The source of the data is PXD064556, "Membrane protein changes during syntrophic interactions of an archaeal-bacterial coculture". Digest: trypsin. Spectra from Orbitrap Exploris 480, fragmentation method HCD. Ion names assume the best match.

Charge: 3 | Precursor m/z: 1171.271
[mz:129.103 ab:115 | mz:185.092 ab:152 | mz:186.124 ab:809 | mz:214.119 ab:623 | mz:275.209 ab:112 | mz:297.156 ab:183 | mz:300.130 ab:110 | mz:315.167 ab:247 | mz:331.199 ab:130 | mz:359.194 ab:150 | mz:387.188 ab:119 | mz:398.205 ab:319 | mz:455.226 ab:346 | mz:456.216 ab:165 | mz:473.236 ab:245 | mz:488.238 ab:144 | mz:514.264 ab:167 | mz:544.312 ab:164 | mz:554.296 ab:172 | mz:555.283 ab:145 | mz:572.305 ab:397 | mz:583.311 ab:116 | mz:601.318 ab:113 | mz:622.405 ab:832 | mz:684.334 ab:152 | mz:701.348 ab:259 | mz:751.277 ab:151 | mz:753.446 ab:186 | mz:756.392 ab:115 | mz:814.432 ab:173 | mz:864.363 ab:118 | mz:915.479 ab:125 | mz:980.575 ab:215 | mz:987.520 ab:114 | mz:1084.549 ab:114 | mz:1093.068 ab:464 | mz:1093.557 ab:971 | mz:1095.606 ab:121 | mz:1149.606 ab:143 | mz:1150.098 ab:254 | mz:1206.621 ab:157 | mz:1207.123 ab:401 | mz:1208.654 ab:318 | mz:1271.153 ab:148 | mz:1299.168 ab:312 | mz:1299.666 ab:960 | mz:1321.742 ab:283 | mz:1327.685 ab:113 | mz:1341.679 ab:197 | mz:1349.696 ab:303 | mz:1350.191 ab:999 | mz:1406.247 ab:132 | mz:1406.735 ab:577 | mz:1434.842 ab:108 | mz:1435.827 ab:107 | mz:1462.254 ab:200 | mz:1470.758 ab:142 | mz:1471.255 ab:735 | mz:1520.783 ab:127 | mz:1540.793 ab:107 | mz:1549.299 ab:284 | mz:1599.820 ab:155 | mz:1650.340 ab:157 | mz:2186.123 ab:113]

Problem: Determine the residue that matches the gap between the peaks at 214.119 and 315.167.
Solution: Observed difference: 101.048. Matching residue: threonine (T). Residue mass: 101.048.

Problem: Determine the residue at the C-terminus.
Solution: That is lysine (K).

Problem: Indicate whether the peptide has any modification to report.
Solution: Modifications to report: none.

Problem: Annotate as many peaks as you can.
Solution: 275.209 [y2], 622.405 [y5], 753.446 [y6], 980.575 [y9], 1208.654 [y11], 1321.742 [y12], 1434.842 [y13], 1149.606 [y20++], 1206.621 [y21++], 1299.168 [y23++], 1349.696 [y24++], 1470.758 [y26++], 214.119 [b2], 315.167 [b3], 473.236 [b5], 572.305 [b6], 701.348 [b7], 814.432 [b8], 915.479 [b9], 1327.685 [b13], 129.103 [y1-H2O], 1084.549 [y19-NH3++], 297.156 [b3-H2O], 398.205 [b4-H2O], 455.226 [b5-H2O], 456.216 [b5-NH3], 554.296 [b6-H2O], 555.283 [b6-NH3], 1406.735 [b14-H2O], 186.124 [a2], 544.312 [a6], 300.130 [GQN internal], 359.194 [VTTG internal], 387.188 [TGVE internal], 751.277 [PDFMME internal], 1150.098 [y20++ iso1], 1207.123 [y21++ iso1]

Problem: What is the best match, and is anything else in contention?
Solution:
  NVTTGVELTGQNLPDFMMEILNNGGLMPHLKK [confident, 99%]

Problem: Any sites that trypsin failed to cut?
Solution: Cleavage did not occur after K31; the total is 1.

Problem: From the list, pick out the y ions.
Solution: y2, y5, y6, y9, y11, y12, y13, y20, y21, y23, y24 and y26.